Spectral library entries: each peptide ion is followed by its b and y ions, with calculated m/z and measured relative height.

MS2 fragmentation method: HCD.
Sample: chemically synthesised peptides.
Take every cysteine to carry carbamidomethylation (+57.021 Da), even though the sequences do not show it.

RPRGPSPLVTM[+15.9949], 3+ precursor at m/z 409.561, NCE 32
166.053  52.3 <y1>
205.635  0.8 <b3^2>
234.146  0.8 <b4^2>
254.161  1.0 <b2>
267.101  26.5 <y2>
282.672  0.3 <b5^2>
326.188  9.9 <b6^2>
374.714  6.4 <b7^2>
410.262  1.7 <b3>
431.256  100.0 <b8^2>
480.791  52.8 <b9^2>
531.314  12.2 <b10^2>
651.369  0.3 <b6>
748.421  2.0 <b7>
861.505  7.0 <b8>
960.574  0.6 <b9>

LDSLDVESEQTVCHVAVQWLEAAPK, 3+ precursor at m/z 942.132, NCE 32
147.113  11.5 <y1>
229.118  54.2 <b2>
244.166  82.7 <y2>
315.203  17.4 <y3>
316.150  61.8 <b3>
386.240  19.0 <y4>
515.282  16.0 <y5>
544.261  19.1 <b5>
628.366  8.1 <y6>
643.330  5.6 <b6>
814.446  6.9 <y7>
854.946  8.8 <y15^2>
859.404  5.6 <b8>
918.975  7.3 <y16^2>
942.504  100.0 <y8>
983.496  10.8 <y17^2>
1027.012  34.2 <y18^2>
1041.573  15.9 <y9>
1091.533  36.5 <y19^2>
1112.610  22.8 <y10>
1141.068  21.3 <y20^2>
1198.581  24.6 <y21^2>
1211.678  14.2 <y11>
1298.639  12.9 <y23^2>
1348.737  11.8 <y12>
1508.768  16.7 <y13>

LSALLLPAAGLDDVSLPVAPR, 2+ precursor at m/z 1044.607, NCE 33
175.119  2.6 <y1>
272.160  13.1 <b3>
385.245  24.5 <b4>
498.329  21.6 <b5>
539.330  14.0 <y5>
739.404  11.4 <y15^2>
838.515  11.0 <y8>
953.541  10.7 <y9>
1068.568  4.0 <y10>
1238.674  16.0 <y12>
1309.711  7.0 <y13>
1477.801  100.0 <y15>
1590.885  8.5 <y16>

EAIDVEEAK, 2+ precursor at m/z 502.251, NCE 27
147.113  7.6 <y1>
201.087  16.0 <b2>
218.150  12.0 <y2>
314.171  1.8 <b3>
345.669  0.9 <y6^2>
347.193  11.1 <y3>
402.211  15.1 <y7^2>
429.198  1.7 <b4>
437.729  0.7 <y8^2>
476.235  37.1 <y4>
575.304  33.0 <y5>
657.309  1.5 <b6>
690.330  100.0 <y6>
803.415  27.2 <y7>
874.452  4.0 <y8>

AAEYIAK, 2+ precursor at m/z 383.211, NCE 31
143.081  59.4 <b2>
147.113  42.0 <y1>
218.150  100.0 <y2>
272.124  6.6 <b3>
331.234  32.1 <y3>
494.297  26.9 <y4>
623.340  41.8 <y5>
694.377  24.3 <y6>

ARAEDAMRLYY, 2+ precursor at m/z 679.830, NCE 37
182.081  20.7 <y1>
228.146  18.8 <b2>
345.145  21.4 <y2>
373.169  2.5 <b7^2>
428.225  16.3 <b4>
451.219  61.7 <b8^2>
507.761  7.1 <b9^2>
543.252  100.0 <b5>
589.293  13.6 <b10^2>
614.289  50.9 <b6>
644.311  5.0 <y10^2>
745.330  30.6 <b7>
816.407  85.7 <y6>
931.434  39.2 <y7>
1060.477  25.8 <y8>
1131.514  74.7 <y9>

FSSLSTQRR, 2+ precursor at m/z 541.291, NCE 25
175.119  100.0 <y1>
235.108  39.6 <b2>
322.140  22.9 <b3>
324.183  12.8 <y5^2>
380.725  11.5 <y6^2>
424.241  35.1 <y7^2>
467.757  21.2 <y8^2>
522.256  15.6 <b5>
647.358  10.7 <y5>
847.474  12.6 <y7>
907.463  96.0 <b8>

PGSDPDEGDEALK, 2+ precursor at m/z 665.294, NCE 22
147.113  7.2 <y1>
155.081  6.2 <b2>
242.114  5.5 <b3>
260.197  2.4 <y2>
331.234  3.7 <y3>
357.140  100.0 <b4>
460.277  9.4 <y4>
487.227  3.1 <y9^2>
569.220  10.4 <b6>
616.768  1.5 <y12^2>
632.325  5.1 <y6>
698.263  4.8 <b7>
761.368  13.4 <y7>
870.311  9.7 <b9>
876.395  1.3 <y8>
973.447  95.8 <y9>
999.354  4.0 <b10>
1070.391  4.9 <b11>
1088.474  4.5 <y10>
1175.506  7.7 <y11>
1183.475  7.0 <b12>
1232.528  6.9 <y12>